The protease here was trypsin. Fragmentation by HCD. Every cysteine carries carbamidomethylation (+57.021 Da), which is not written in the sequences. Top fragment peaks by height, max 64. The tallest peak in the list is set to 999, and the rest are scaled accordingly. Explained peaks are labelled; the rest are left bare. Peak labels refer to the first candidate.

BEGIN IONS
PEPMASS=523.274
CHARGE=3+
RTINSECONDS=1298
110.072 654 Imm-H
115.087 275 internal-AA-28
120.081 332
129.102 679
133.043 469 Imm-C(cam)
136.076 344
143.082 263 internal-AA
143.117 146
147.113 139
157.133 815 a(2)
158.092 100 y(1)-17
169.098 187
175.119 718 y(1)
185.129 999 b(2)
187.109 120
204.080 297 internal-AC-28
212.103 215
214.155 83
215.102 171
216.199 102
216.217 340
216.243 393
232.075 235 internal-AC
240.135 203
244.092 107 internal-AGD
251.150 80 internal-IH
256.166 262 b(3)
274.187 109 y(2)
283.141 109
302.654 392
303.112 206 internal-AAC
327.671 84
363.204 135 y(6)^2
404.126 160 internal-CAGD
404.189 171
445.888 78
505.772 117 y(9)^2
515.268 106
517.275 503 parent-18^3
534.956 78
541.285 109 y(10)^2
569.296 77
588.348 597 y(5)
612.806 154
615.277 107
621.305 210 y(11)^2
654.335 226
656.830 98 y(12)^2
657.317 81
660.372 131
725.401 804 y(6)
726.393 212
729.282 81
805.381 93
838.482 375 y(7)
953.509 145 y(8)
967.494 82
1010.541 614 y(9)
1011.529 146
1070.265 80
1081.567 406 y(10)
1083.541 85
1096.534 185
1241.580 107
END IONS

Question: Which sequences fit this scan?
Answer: LAAACAGDIHSQVVR (confidence 99%)
Probable co-eluting peptide: VDEKEELAHLNDR (3+), giving 215.102 [b(2)] | 404.189 [y(3)] | 654.335 [y(5)] | 967.494 [y(8)] | 1096.534 [y(9)]